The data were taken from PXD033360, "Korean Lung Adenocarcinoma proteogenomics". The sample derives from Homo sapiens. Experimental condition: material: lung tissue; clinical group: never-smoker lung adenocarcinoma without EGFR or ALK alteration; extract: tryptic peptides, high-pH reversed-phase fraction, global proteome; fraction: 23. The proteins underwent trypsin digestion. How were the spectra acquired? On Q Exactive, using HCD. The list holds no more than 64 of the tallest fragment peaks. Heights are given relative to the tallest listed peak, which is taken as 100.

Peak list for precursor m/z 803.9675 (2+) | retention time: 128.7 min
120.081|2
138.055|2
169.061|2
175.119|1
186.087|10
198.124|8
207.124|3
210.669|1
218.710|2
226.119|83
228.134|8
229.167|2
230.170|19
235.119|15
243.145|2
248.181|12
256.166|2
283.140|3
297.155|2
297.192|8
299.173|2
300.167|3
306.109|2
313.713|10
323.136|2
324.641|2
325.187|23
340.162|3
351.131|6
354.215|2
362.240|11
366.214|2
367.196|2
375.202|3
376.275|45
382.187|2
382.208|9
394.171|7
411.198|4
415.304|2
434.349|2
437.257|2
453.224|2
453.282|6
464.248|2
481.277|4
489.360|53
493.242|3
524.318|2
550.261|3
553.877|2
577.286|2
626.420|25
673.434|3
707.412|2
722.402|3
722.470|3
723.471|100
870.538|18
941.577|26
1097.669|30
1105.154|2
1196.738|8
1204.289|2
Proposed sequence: ANPQVGVAFPHIK[TMT6plex] (near certain)
Molecular formula: C72[13C]4H120N19[15N]O18; Precursor mass error: +0.7 ppm; Bond coverage: 10 of 12; Source protein: X-ray repair cross-complementing protein 5 (XRCC5, P13010); Observed mass: 1605.920 Da; Residues the ladder does not order: A1-N2, G6-V7
Ion assignments:
* 376.275 = y1
* 489.360 = y2
* 626.420 = y3
* 723.471 = y4
* 870.538 = y5
* 941.577 = y6
* 1097.669 = y8
* 1196.738 = y9
* 186.087 = b2
* 283.140 = b3
* 411.198 = b4
* 169.061 = b2-NH3
* 394.171 = b4-NH3
* 493.242 = b5-NH3
* 550.261 = b6-NH3
* 198.124 = internal-PQ-CO
* 207.124 = internal-PH-CO
* 226.119 = internal-PQ
* 228.134 = internal-QV
* 235.119 = internal-PH
* 256.166 = internal-VGV
* 325.187 = internal-PQV
* 340.162 = internal-NPQ
* 375.202 = internal-GVAF
* 382.187 = internal-FPH
* 382.208 = internal-PQVG
* 453.224 = internal-AFPH
* 481.277 = internal-PQVGV
* 120.081 = Imm-F
* 230.170 = intact tag